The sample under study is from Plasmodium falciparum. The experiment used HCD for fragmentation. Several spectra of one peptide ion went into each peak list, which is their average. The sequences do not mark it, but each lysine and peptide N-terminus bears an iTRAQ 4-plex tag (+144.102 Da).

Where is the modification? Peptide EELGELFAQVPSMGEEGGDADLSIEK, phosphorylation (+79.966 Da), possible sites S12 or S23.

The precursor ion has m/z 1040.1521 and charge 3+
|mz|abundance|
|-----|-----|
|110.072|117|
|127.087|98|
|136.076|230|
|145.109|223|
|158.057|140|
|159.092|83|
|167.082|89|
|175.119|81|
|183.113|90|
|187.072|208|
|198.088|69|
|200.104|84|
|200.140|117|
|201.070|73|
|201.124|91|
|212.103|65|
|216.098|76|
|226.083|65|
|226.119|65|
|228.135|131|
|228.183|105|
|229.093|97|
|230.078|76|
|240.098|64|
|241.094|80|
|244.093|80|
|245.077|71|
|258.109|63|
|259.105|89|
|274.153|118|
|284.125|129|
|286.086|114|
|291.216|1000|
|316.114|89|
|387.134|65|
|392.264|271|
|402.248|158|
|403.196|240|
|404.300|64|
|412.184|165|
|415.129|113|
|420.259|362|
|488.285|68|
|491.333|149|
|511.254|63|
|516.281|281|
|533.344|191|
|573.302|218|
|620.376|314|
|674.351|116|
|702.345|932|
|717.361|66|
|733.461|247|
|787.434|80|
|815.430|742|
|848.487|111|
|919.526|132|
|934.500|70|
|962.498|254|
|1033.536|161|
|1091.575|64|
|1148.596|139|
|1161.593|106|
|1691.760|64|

The site turns out to be S12: EELGELFAQVPS(ph)MGEEGGDADLSIEK. Agreement with y4 at 620.376, y5 at 733.461 and y10 at 1148.596 is found for S12 but not for S23.

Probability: 99%
Peak labels:
y1: 291.22
y2: 420.26
y3: 533.34
y4: 620.38
y5: 733.46
y6: 848.49
y7: 919.53
y9: 1091.58
y10: 1148.60
b1: 274.15
b2: 403.20
b3: 516.28
b4: 573.30
b5: 702.35
b6: 815.43
b7: 962.50
b8: 1033.54
b9: 1161.59
y2-H2O: 402.25
a3: 488.29
a5: 674.35
a6: 787.43
a7: 934.50
int. LS-H2O: 183.11
int. GE: 187.07
int. AQ: 200.10
int. QV-CO: 200.14
int. LS: 201.12
int. EGG-H2O: 226.08
int. QV: 228.14
int. GGD: 230.08
int. EGG: 244.09
int. GEE: 316.11
cleaved tag: 145.11